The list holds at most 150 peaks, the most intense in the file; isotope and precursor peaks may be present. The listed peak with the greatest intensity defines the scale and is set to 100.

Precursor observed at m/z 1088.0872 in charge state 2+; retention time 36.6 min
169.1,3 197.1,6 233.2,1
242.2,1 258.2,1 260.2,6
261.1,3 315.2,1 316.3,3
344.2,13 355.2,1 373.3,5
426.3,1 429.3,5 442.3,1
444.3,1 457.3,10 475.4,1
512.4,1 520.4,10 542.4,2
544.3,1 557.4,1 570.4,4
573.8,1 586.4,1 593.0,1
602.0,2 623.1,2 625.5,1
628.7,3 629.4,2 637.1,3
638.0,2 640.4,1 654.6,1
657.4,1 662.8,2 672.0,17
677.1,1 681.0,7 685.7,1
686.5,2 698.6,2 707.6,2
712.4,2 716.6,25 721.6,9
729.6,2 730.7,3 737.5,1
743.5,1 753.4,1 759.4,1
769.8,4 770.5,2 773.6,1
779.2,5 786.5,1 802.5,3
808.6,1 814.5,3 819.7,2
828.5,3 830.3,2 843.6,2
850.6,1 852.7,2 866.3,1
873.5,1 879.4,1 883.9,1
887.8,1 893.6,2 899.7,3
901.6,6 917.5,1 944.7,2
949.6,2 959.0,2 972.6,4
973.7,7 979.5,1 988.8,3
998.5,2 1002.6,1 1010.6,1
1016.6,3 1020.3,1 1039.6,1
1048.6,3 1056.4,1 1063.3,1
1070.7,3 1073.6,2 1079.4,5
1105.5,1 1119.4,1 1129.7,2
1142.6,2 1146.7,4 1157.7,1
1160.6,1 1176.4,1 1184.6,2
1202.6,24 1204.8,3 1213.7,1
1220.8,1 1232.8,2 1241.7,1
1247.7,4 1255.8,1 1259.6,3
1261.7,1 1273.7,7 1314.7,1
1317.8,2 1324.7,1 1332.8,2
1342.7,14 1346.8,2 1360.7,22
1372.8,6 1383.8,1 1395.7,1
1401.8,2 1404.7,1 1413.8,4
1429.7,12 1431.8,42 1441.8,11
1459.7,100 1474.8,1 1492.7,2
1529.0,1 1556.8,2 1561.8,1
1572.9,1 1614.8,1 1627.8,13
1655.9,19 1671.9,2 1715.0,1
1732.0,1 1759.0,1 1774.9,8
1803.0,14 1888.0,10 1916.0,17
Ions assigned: 260.2 y2, 373.3 y3, 520.4 y4, 672.0 b14-H2O²⁺, 681.0 b14²⁺, 698.6 y6-H2O, 716.6 y6, 721.6 b15-H2O²⁺, 802.5 b8, 828.5 b17²⁺, 901.6 b9, 972.6 b10, 973.7 y9, 1079.4 parent-H2O²⁺, 1184.6 b12-H2O, 1202.6 b12, 1273.7 b13, 1332.8 a14, 1342.7 b14-H2O, 1360.7 b14, 1431.8 a15, 1441.8 b15-H2O, 1459.7 b15, 1627.8 a17 or y15-NH3, 1655.9 b17, 1774.9 a18, 1803.0 b18, 1888.0 a19, 1916.0 b19
Interpretation: SLGSVSDRVADDASVPVFLIK
Est. probability: 98%
Modified residues: none; Error: +0.7 ppm; Bond coverage: 10 of 20; Observed mass: 2174.160 Da; Order taken from the database: S1-R8, P16-V17, I20-K21

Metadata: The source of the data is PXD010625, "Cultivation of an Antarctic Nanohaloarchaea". Digest: trypsin. Note that the instrument was Orbitrap Fusion Lumos. Fragment masses are of low resolution, good to about 0.5 m/z.